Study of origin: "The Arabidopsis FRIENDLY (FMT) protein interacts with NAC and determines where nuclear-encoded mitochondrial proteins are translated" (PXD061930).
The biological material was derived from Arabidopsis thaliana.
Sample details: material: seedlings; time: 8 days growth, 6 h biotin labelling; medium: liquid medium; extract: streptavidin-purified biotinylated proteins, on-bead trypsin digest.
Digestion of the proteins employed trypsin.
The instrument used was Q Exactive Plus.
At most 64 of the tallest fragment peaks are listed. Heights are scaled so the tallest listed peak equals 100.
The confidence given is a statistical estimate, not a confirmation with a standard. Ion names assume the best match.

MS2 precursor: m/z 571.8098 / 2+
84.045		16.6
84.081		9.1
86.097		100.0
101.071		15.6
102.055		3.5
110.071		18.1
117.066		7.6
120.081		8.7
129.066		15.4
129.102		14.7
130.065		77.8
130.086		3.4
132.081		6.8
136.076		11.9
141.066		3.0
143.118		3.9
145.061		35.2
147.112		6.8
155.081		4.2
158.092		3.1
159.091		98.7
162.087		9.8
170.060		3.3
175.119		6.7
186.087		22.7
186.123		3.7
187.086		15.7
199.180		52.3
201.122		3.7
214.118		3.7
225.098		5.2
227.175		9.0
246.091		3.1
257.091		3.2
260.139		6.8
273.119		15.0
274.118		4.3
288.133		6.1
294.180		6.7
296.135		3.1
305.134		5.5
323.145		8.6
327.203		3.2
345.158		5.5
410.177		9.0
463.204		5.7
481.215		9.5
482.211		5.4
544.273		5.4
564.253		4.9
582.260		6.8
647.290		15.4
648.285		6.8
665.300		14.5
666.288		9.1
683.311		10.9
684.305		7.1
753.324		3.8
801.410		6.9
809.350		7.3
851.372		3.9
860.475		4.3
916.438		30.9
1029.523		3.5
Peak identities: 147.11 -> y1+, 294.18 -> y2+, 544.27 -> y4+, 801.41 -> y7+, 916.44 -> y8+, 1029.52 -> y9+, 227.18 -> b2+, 129.10 -> y1-H2O+, 130.09 -> y1-NH3+, 199.18 -> a2+, 84.08 -> Imm-K-NH3, 86.10 -> Imm-L/I, 120.08 -> Imm-F, 136.08 -> Imm-Y
Peptide call: LIDGSISYFK - 0.99
Modified residues: none | Formula: C54H83N11O16 | Precursor error: +2.7 ppm | Explained intensity: 32% | From protein: Phragmoplastin DRP1C (DRP1C, Q8LF21) | Residues: 411-420 | Measured neutral mass: 1141.605 Da | Order not fixed by the main ion series: G4-I6, S7-Y8